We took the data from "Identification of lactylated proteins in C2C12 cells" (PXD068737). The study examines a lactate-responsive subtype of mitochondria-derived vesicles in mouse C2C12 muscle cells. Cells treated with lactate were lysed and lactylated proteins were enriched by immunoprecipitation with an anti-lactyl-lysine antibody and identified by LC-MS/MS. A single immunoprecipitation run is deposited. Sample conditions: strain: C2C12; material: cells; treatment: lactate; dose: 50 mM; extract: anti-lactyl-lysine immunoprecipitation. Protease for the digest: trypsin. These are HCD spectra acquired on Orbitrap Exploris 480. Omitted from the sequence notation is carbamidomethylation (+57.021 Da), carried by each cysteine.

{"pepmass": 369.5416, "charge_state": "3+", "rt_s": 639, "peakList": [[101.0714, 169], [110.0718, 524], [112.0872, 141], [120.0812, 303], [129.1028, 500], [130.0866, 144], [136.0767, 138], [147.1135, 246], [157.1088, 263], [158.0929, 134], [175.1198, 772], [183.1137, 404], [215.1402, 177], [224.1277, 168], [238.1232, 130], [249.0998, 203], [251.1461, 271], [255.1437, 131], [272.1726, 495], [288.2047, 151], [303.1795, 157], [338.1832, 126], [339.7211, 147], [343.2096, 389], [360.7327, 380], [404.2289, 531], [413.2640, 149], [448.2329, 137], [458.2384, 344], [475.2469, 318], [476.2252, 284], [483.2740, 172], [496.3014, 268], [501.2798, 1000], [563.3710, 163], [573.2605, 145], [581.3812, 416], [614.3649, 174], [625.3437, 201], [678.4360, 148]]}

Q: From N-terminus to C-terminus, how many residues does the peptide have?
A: 9 residues in total.

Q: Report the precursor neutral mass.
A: 1105.603 Da = 3 × (m/z − 1.00728).

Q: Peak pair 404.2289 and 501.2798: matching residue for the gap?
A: The match is proline (P): gap 97.0509, residue mass 97.0528.

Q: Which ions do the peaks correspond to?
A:
mz,ion
175.1198,y1
303.1795,y2
404.2289,y3
501.2798,y4
251.1461,y4(2+)
614.3649,y5
157.1088,y1-H2O
158.0929,y1-NH3
483.2740,y4-H2O
338.1832,b3-H2O
475.2469,b4-H2O
476.2252,b4-NH3
238.1232,b4-H2O(2+)
458.2384,b8-NH3(2+)
101.0714,a1
110.0718,imm(H)
112.0872,imm(R-NH3)

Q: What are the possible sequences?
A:
1) QVQHLPTQR [confident]